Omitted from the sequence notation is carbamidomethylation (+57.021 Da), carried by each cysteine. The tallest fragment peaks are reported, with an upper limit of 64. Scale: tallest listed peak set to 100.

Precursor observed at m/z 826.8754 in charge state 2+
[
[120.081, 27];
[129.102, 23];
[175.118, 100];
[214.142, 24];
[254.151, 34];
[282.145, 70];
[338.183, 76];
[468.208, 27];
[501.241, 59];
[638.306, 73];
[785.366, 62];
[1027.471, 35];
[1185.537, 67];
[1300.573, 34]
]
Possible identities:
#1 (pyro)-QGLADSANQFHYYR, secure
Modified residues: cyclisation to pyroglutamate on the N-terminus
Chemical formula: C74H101N21O23
Matched intensity: 93%
Bond coverage: 9 of 13
Marked peaks:
120.08 → F immonium
175.12 → y1
254.15 → a3
282.15 → b3
338.18 → y2
468.21 → b5
501.24 → y3
638.31 → y4
785.37 → y5
1027.47 → y7
1185.54 → y9
1300.57 → y10

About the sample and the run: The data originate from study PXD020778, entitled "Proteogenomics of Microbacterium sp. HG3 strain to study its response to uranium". The biological source of the sample is Microbacterium sp. Proteins were proteolysed with trypsin. The mass spectrometer used for acquisition was Q Exactive HF.